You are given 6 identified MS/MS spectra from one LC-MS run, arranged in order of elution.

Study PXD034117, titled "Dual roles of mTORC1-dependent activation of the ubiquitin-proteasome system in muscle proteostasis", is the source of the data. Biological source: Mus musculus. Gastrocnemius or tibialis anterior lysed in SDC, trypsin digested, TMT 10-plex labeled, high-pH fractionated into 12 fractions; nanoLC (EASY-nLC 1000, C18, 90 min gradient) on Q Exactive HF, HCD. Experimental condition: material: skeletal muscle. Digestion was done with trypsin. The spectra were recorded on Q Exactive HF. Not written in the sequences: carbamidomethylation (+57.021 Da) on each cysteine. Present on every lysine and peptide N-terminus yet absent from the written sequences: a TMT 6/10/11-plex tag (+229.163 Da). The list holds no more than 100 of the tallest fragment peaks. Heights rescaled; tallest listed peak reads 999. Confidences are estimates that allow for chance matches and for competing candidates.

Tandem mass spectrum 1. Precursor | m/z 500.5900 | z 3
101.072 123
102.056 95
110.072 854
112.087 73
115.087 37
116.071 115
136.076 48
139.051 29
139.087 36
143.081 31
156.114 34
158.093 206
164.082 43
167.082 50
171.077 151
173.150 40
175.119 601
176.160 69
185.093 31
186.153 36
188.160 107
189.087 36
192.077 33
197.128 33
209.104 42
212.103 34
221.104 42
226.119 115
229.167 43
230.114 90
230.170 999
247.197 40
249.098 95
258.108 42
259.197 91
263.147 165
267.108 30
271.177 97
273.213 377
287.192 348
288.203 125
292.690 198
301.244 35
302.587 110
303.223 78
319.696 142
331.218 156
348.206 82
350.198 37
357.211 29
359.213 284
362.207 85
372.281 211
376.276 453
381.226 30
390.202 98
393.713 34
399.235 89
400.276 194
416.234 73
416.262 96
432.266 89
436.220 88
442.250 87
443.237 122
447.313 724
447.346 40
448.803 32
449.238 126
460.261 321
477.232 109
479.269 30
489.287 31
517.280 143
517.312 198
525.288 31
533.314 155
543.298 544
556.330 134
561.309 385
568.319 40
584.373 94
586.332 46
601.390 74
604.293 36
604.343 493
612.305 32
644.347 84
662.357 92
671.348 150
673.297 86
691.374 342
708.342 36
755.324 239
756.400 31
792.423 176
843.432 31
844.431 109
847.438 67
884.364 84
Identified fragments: 175.119 = y1 | 288.203 = y2 | 416.262 = y3 | 517.312 = y4 | 604.343 = y5 | 691.374 = y6 | 792.423 = y7 | 359.213 = b1 | 460.261 = b2 | 561.309 = b3 | 708.342 = b4 | 158.093 = y1-NH3 | 271.177 = y2-NH3 | 399.235 = y3-NH3 | 586.332 = y5-H2O | 442.250 = b2-H2O | 543.298 = b3-H2O | 644.347 = b4-CH4SO | 331.218 = a1 | 432.266 = a2 | 533.314 = a3 | 101.072 = imm Q | 102.056 = imm E | 112.087 = imm R-NH3 | 230.170 = intact tag
Match: ETTM[Oxidation]TSSTQIR
Probability correct: 90%
Modifications: oxidation on M4
Theoretical neutral mass: 1498.7500 Da
Bond coverage: 10 of 10

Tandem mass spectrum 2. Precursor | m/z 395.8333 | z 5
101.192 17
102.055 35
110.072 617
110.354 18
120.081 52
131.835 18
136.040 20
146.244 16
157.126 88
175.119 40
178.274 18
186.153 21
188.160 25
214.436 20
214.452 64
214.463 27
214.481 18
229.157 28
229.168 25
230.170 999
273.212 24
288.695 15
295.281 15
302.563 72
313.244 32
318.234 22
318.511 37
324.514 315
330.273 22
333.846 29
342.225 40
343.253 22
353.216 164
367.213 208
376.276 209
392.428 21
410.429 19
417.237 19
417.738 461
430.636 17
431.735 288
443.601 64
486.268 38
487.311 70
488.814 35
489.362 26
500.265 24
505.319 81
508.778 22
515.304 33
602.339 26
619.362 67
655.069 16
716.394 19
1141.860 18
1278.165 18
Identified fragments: 376.276 = y1 | 505.319 = y2 | 619.362 = y3 | 488.814 = y4 2+ | 229.157 = b2 2+ | 367.213 = b4 2+ | 431.735 = b5 2+ | 500.265 = b6 2+ | 333.846 = b6 3+ | 487.311 = y2-H2O | 602.339 = y3-NH3 | 716.394 = b4-NH3 | 273.212 = a1 | 392.428 = prec-NH3 5+ | 102.055 = imm E | 110.072 = imm H | 120.081 = imm F | 230.170 = intact tag
Match: ARFEEHKNEK
Probability correct: 99%
Modifications: only the fixed ones
Theoretical neutral mass: 1974.1255 Da
Bond coverage: 7 of 9

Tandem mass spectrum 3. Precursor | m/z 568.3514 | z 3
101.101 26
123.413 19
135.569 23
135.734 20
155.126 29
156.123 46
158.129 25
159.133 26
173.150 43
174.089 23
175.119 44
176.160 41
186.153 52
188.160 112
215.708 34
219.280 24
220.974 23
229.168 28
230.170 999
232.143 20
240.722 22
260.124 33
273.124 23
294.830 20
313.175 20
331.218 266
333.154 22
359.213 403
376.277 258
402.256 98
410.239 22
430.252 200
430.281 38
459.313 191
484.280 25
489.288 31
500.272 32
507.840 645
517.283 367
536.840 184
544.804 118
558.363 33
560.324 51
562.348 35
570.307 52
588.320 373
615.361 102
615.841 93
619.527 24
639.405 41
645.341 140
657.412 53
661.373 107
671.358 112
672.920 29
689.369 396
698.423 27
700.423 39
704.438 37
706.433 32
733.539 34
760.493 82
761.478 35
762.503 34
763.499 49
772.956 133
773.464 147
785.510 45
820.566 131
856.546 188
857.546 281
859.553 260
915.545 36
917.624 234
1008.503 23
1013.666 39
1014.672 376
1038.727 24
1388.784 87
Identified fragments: 376.277 = y1 | 733.539 = y2 | 820.566 = y3 | 917.624 = y4 | 459.313 = y4 2+ | 1014.672 = y5 | 507.840 = y5 2+ | 558.363 = y6 2+ | 672.920 = y9 2+ | 359.213 = b1 | 430.252 = b2 | 517.283 = b3 | 588.320 = b4 | 689.369 = b5 | 570.307 = b4-H2O | 671.358 = b5-H2O | 331.218 = a1 | 402.256 = a2 | 489.288 = a3 | 560.324 = a4 | 661.373 = a5 | 562.348 = prec-H2O 3+ | 260.124 = internal SAT | 639.405 = internal PPSK | 230.170 = intact tag
Match: EASATPPSKK
Probability correct: 99%
Modifications: only the fixed ones
Theoretical neutral mass: 1702.0234 Da
Bond coverage: 9 of 9

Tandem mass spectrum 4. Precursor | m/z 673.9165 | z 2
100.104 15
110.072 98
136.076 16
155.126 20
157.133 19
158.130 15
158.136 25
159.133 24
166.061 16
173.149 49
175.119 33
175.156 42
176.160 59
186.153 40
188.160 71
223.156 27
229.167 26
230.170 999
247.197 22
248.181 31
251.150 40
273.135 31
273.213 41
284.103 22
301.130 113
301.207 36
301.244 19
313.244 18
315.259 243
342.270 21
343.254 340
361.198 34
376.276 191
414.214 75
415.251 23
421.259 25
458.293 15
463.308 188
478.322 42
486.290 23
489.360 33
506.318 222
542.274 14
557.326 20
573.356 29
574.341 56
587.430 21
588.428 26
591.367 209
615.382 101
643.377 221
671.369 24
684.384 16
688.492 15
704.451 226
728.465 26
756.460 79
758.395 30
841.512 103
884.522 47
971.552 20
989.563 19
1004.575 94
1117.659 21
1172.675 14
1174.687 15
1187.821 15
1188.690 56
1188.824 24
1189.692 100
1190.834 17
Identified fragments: 376.276 = y1 | 463.308 = y2 | 591.367 = y3 | 704.451 = y4 | 841.512 = y5 | 421.259 = y5 2+ | 1004.575 = y6 | 343.254 = b1 | 506.318 = b2 | 643.377 = b3 | 756.460 = b4 | 884.522 = b5 | 971.552 = b6 | 573.356 = y3-H2O | 574.341 = y3-NH3 | 315.259 = a1 | 478.322 = a2 | 615.382 = a3 | 728.465 = a4 | 223.156 = internal HL-CO | 251.150 = internal HL | 273.135 = internal YH-CO | 301.130 = internal YH | 414.214 = internal YHL | 542.274 = internal YHLQ | 110.072 = imm H | 136.076 = imm Y | 230.170 = intact tag
Match: IYHLQSK
Probability correct: 99%
Modifications: only the fixed ones
Theoretical neutral mass: 1345.8124 Da
Bond coverage: 6 of 6

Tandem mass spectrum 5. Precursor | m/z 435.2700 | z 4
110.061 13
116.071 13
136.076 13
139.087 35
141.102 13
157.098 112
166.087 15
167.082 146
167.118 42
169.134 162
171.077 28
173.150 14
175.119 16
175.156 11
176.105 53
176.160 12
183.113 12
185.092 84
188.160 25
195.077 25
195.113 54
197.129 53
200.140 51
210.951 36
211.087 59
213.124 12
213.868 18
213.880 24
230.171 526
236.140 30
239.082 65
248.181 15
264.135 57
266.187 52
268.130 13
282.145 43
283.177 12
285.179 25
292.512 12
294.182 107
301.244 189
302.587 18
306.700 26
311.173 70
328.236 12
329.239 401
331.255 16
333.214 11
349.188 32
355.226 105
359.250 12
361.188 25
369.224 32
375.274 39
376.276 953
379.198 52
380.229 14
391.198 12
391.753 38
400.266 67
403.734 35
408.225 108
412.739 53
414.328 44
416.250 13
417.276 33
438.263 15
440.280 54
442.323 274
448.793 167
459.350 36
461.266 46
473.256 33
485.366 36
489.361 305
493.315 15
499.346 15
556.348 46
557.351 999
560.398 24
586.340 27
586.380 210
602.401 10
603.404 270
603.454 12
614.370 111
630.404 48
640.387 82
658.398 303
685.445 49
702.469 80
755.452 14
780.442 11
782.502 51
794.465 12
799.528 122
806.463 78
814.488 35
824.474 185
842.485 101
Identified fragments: 376.276 = y1 | 489.361 = y2 | 603.404 = y3 | 702.469 = y4 | 799.528 = y5 | 400.266 = y5 2+ | 448.793 = y6 2+ | 329.239 = b1 | 442.323 = b2 | 557.351 = b3 | 658.398 = b4 | 755.452 = b5 | 842.485 = b6 | 359.250 = y1-NH3 | 586.380 = y3-NH3 | 685.445 = y4-NH3 | 782.502 = y5-NH3 | 391.753 = y5-NH3 2+ | 440.280 = y6-NH3 2+ | 640.387 = b4-H2O | 824.474 = b6-H2O | 301.244 = a1 | 414.328 = a2 | 630.404 = a4 | 814.488 = a6 | 157.098 = internal PS-CO | 167.082 = internal PS-H2O | 167.118 = internal PP-CO | 169.134 = internal PV-CO | 185.092 = internal PS | 195.113 = internal PP | 197.129 = internal PV | 264.135 = internal PSP-H2O | 282.145 = internal PSP | 294.182 = internal PPV | 311.173 = internal PVN | 379.198 = internal PSPP | 408.225 = internal PPVN | 230.171 = intact tag
Match: VLDTPSPPVNLK
Probability correct: 99%
Modifications: only the fixed ones
Theoretical neutral mass: 1737.0442 Da
Bond coverage: 11 of 11

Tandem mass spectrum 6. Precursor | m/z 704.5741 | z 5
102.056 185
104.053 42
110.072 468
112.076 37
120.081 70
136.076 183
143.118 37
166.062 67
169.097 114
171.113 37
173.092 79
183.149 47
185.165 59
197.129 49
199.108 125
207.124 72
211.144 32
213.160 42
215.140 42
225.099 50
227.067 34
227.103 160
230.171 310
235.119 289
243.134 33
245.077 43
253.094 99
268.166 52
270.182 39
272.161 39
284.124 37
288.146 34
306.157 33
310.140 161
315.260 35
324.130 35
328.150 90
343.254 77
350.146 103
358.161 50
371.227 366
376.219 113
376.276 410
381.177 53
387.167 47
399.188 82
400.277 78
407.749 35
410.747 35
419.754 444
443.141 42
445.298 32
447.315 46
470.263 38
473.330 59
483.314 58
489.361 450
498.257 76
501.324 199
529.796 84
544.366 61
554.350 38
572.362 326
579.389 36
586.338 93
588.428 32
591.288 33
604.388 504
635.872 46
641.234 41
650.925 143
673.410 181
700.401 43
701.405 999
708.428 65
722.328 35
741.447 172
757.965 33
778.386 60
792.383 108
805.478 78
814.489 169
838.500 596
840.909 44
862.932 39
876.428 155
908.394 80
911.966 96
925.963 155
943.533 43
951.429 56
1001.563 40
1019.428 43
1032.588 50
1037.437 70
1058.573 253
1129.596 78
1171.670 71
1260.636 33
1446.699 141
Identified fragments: 376.276 = y1 | 489.361 = y2 | 604.388 = y3 | 741.447 = y4 | 371.227 = y4 2+ | 838.500 = y5 | 419.754 = y5 2+ | 1001.563 = y6 | 529.796 = y7 2+ | 1171.670 = y8 | 586.338 = y8 2+ | 635.872 = y9 2+ | 343.254 = b1 | 400.277 = b2 | 501.324 = b3 | 572.362 = b4 | 701.405 = b5 | 814.489 = b6 | 943.533 = b7 | 1129.596 = b9 | 1260.636 = b10 | 1446.699 = b12 | 792.383 = b13 2+ | 840.909 = b14 2+ | 876.428 = b15 2+ | 925.963 = b16 2+ | 410.747 = y5-H2O 2+ | 483.314 = b3-H2O | 554.350 = b4-H2O | 315.260 = a1 | 473.330 = a3 | 544.366 = a4 | 673.410 = a5 | 143.118 = internal AV-CO | 169.097 = internal PA | 171.113 = internal AV | 173.092 = internal TA | 185.165 = internal VI-CO | 197.129 = internal VP | 199.108 = internal PE-CO | 207.124 = internal HP-CO | 213.160 = internal VI | 215.140 = internal EI-CO | 225.099 = internal DH-CO | 227.067 = internal ED-H2O | 227.103 = internal PE | 235.119 = internal HP | 243.134 = internal EI | 245.077 = internal ED | 253.094 = internal DH | 268.166 = internal PAV | 270.182 = internal VIG | 272.161 = internal TAV | 306.157 = internal HPA | 310.140 = internal PET-H2O | 324.130 = internal ADH | 328.150 = internal PET | 350.146 = internal DHP | 358.161 = internal IED | 399.188 = internal PETA | 498.257 = internal PETAV | 102.056 = imm E | 104.053 = imm M | 110.072 = imm H | 136.076 = imm Y | 230.171 = intact tag
Match: LGTAEIEDAMADHPAVPETAVIGYPHDIK
Probability correct: 99%
Modifications: only the fixed ones
Theoretical neutral mass: 3517.8169 Da
Bond coverage: 23 of 28